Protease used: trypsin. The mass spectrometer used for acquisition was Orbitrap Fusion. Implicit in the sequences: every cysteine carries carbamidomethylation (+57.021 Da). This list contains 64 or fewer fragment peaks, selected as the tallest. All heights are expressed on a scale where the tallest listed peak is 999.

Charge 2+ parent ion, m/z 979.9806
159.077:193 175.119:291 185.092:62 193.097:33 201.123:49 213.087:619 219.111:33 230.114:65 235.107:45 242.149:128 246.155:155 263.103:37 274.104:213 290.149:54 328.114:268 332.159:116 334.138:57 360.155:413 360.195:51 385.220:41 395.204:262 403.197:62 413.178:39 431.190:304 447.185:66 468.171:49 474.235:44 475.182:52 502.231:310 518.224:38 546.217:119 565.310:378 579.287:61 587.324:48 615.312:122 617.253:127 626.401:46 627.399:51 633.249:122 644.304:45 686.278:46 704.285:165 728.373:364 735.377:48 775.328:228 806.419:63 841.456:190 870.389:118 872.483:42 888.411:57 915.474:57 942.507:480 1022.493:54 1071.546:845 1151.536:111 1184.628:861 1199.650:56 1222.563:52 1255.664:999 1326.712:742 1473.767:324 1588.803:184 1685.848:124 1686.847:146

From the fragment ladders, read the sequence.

The neutral mass calculated from the precursor m/z 979.9806 and charge 2+ is 1957.947 Da.

y ions: C-terminus first, starting mass water plus a proton (19.018):
y1 175.119: +156.101 = R
y3 395.204: +220.085 = tentatively G + Y, order unknown
y5 565.310: +170.106 = tentatively A + V, or G + L/I, order unknown
y6 728.373: +163.063 = Y
y7 841.456: +113.083 = L/I
y8 942.507: +101.051 = T
y9 1071.546: +129.039 = E
y10 1184.628: +113.082 = L/I
y11 1255.664: +71.036 = A
y12 1326.712: +71.048 = A
y13 1473.767: +147.055 = F
y14 1588.803: +115.036 = D
y15 1685.848: +97.045 = P
Final y -> MH+: 273.11 = tentatively C(+57.02) + L/I, or S + W, order unknown

b series, N-terminal residue first, counted from a proton (1.007):
b2 159.077: +158.070 = tentatively A + S, or G + T, order unknown
b3 274.104: +115.027 = D
b 633.249: +359.145 = a stretch that the mass alone does not identify
b 704.285: +71.036 = A
b 775.328: +71.043 = A
b 888.411: +113.083 = L/I

Together the steps give [158.070 Da]DPDFAALETLY[170.106 Da][220.085 Da]R, with each open stretch written as its mass. Mass does not tell L from I, so L stands for either.

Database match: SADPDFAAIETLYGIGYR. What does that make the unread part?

Gap 158.070 -> SA (158.069)
Gap 170.106 -> GI (170.106)
Gap 220.085 -> GY (220.085)
Its calculated mass is 1957.942 Da, and the precursor gives 1957.947.

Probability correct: 0.99
Assigned peaks: b2 at 159.077 | y1 at 175.119 | int(DP-28) at 185.092 | int(DP) at 213.087 | int(FA) at 219.111 | int(DF-28) at 235.107 | int(DF) at 263.103 | b3 at 274.104 | int(FAA) at 290.149 | int(DPD) at 328.114 | int(DFA) at 334.138 | int(PDF) at 360.155 | y3 at 395.204 | int(PDFA) at 431.190 | b5-18 at 468.171 | int(DPDF) at 475.182 | int(PDFAA) at 502.231 | y5 at 565.310 | int(PDFAAI) at 615.312 | b6 at 633.249 | b7-18 at 686.278 | b7 at 704.285 | y6 at 728.373 | b8 at 775.328 | y7 at 841.456 | b9-18 at 870.389 | b9 at 888.411 | y8 at 942.507 | y9 at 1071.546 | y10 at 1184.628 | y11 at 1255.664 | y12 at 1326.712 | y13 at 1473.767 | y14 at 1588.803 | y15 at 1685.848 | y15 13C at 1686.847